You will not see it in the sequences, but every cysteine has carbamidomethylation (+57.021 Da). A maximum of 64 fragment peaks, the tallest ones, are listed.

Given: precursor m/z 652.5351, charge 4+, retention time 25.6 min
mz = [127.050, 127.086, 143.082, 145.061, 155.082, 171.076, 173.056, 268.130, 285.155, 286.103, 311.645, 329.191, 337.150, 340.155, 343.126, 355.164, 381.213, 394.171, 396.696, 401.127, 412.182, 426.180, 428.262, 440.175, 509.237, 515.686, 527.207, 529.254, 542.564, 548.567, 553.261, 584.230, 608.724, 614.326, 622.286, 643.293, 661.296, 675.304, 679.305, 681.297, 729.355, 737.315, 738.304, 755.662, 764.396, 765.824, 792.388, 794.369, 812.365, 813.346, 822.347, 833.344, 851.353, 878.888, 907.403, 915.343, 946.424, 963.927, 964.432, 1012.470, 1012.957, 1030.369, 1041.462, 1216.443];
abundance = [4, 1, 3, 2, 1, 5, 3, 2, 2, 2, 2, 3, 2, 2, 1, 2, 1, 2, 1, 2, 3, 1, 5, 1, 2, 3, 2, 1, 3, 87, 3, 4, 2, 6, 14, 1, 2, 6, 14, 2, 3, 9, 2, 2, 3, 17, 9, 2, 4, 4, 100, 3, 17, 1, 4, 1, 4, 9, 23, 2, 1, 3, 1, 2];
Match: GDP[+15.9949]GPSGPP[+15.9949]GLP[+15.9949]GDDGERGDDGEVGPR
Confidence: fairly high, 90%
Mods: oxidation on P3, oxidation on P9 and oxidation on P12 | Chemical formula: C104H159N33O46 | Calculated monoisotopic mass: 2606.1117 Da | Precursor mass error: -0.2 ppm | Matched intensity: 83% | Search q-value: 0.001 | Protein match: Collagen alpha-1(V) chain (Col5a1, Q9JI03) | Species: Rattus norvegicus | Measured neutral mass: 2606.111 Da | Residues whose order the peaks leave open: G1-D2, G16-E17, R18-D20, G22-E23, G25-R27
Marked peaks:
127.09  GP-CO internal
143.08  P[+15.9949]G-CO internal
145.06  a2
155.08  GP internal
171.08  P[+15.9949]G internal
173.06  b2
268.13  P[+15.9949]GP internal
286.10  b3
329.19  y3
343.13  b4
355.16  P[+15.9949]GPS internal
381.21  PP[+15.9949]GL internal
412.18  a5
428.26  y4
440.18  b5
509.24  P[+15.9949]GPSGP internal
527.21  b6
529.25  y10²⁺
548.57  y16³⁺
584.23  b7
614.33  y6
622.29  y12²⁺
675.30  y20³⁺
729.36  y7
737.32  y14²⁺
755.66  y23³⁺
765.82  y15²⁺
812.37  y25³⁺
813.35  y16-H2O²⁺
822.35  y16²⁺
833.34  b10-H2O
851.35  b10
878.89  y17²⁺
907.40  y18²⁺
946.42  b11-H2O
963.93  y19²⁺
964.43  b11

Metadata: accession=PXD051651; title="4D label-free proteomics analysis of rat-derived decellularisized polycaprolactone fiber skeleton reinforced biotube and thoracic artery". The analysed material came from Rattus norvegicus. Conditions of this sample: material: decellularized polycaprolactone fiber reinforced biotube. Proteins were proteolysed with trypsin. Measured on Orbitrap Fusion (HCD).